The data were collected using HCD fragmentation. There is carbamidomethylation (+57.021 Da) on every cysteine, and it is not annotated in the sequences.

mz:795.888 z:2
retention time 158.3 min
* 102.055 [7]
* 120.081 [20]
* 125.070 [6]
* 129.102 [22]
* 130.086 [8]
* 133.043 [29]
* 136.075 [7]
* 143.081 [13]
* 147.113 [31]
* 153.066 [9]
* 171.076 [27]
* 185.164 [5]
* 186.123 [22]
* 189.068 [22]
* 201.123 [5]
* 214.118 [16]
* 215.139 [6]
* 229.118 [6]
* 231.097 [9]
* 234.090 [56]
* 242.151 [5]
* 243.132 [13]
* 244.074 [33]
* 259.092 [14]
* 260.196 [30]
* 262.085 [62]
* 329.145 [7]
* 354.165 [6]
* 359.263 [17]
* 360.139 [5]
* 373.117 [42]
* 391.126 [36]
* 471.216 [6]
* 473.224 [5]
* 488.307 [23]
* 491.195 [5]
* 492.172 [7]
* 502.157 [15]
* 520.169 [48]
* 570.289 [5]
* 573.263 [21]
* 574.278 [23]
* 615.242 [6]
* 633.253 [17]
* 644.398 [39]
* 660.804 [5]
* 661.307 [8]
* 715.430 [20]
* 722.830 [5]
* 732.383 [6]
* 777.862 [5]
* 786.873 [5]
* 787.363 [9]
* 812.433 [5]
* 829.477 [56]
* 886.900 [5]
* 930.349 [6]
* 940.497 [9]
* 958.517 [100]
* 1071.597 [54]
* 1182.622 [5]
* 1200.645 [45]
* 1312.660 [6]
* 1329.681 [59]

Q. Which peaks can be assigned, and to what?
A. 147.113 -> y1 +K; 260.196 -> y2 +L; 359.263 -> y3 +V; 488.307 -> y4 +E; 644.398 -> y6 +GV; 715.430 -> y7 +A; 829.477 -> y8 +N; 958.517 -> y9 +E; 1071.597 -> y10 +L; 1200.645 -> y11 +E; 1329.681 -> y12 +E; 262.085 -> b2 +CT; 391.126 -> b3 +E; 520.169 -> b4 +E; 633.253 -> b5 +L; 129.102 -> y1-H2O; 130.086 -> y1-NH3; 940.497 -> y9-H2O; 1182.622 -> y11-H2O; 1312.660 -> y12-NH3; 244.074 -> b2-H2O; 373.117 -> b3-H2O; 502.157 -> b4-H2O; 615.242 -> b5-H2O; 930.349 -> b8-NH3; 133.043 -> a1; 234.090 -> a2; 492.172 -> a4; 786.873 -> p-H2O 2+; 787.363 -> p-NH3 2+; 201.123 -> internal-VE-CO; 215.139 -> internal-EL-CO; 229.118 -> internal-VE; 231.097 -> internal-TE; 243.132 -> internal-EL; 259.092 -> internal-EE; 360.139 -> internal-TEE; 473.224 -> internal-TEEL; 102.055 -> immonium E

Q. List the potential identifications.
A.
  CTEELENAGVEVLK (99%)

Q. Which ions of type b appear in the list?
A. b2, b3, b4 and b5.

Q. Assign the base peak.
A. m/z 958.517 is y9: the last 9 residues (ENAGVEVLK), charge 1+.

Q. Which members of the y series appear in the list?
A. y1, y2, y3, y4, y6, y7, y8, y9, y10, y11 and y12.